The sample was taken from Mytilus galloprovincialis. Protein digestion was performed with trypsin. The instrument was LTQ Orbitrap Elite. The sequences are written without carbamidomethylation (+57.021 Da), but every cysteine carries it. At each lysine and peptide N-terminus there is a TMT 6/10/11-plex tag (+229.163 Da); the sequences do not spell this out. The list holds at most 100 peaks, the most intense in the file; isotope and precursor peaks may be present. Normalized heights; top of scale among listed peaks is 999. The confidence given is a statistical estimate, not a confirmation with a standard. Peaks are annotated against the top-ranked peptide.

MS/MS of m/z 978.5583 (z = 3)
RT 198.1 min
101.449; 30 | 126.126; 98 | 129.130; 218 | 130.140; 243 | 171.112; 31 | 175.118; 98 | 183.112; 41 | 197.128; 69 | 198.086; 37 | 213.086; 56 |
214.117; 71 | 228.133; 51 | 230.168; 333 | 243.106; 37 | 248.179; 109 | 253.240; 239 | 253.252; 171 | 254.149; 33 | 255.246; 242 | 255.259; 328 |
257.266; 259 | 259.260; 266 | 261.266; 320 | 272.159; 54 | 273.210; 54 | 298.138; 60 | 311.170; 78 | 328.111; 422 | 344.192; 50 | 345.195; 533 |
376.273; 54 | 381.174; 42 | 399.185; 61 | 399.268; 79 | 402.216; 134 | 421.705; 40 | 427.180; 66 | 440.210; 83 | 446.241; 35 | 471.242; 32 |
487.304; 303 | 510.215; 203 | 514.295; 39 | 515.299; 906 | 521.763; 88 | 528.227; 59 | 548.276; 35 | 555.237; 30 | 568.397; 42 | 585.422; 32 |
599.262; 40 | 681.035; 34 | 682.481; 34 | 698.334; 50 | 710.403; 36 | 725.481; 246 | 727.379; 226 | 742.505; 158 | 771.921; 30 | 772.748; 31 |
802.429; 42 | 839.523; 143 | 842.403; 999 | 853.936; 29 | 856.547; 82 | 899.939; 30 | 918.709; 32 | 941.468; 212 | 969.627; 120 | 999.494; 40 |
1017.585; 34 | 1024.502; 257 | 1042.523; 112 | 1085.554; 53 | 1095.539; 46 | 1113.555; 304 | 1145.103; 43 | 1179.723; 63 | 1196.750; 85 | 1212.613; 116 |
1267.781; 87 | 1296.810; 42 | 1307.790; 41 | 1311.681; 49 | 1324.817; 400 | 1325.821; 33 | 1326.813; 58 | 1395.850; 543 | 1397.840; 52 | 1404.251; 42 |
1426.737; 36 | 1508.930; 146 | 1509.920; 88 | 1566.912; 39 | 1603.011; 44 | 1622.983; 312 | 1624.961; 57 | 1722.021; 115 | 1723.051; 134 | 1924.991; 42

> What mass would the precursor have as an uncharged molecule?
2932.653 Da; that is (m/z − 1.00728) times 3.

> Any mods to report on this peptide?
Yes, report deamidation on N1.

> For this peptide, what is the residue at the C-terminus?
Arginine, R.

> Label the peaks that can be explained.
126.126 tag reporter, 129.130 tag reporter, 130.140 tag reporter, 171.112 int(GI), 175.118 y1, 213.086 int(PD), 214.117 int(VN), 228.133 int(NL), 230.168 intact tag, 243.106 int(GAN), 254.149 int(VTA-18), 272.159 int(VTA), 328.111 int(PDD), 345.195 b1, 402.216 b2, 427.180 int(PDDV), 487.304 a3, 515.299 b3, 528.227 int(PDDVT), 568.397 int(PLK), 599.262 int(PDDVTA), 725.481 y4-17, 727.379 b5, 742.505 y4, 839.523 y5-17, 842.403 b6, 856.547 y5, 941.468 b7, 969.627 y6, 1024.502 b8-18, 1042.523 b8, 1085.554 a9, 1095.539 b9-18, 1113.555 b9, 1179.723 y8-17, 1196.750 y8, 1212.613 b10, 1267.781 y9, 1307.790 y10-17, 1311.681 b11, 1324.817 y10, 1325.821 y10 13C, 1395.850 y11, 1508.930 y12, 1622.983 y13, 1722.021 y14

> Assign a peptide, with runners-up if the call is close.
N(deam)GIPDDVTAVVNLAGANILNPLKR
Match probability: 0.99

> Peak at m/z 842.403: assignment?
The annotation at m/z 842.403 is b6, which stands for the first 6 residues (NGIPDD), charge 1+.

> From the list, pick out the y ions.
y1, y4, y5, y6, y8, y9, y10, y11, y12, y13 and y14.

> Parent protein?
Epimerase family protein SDR39U1 (MGAL_10B027931, A0A8B6BJ87), residues 47 to 70 (shared; other genes: 1).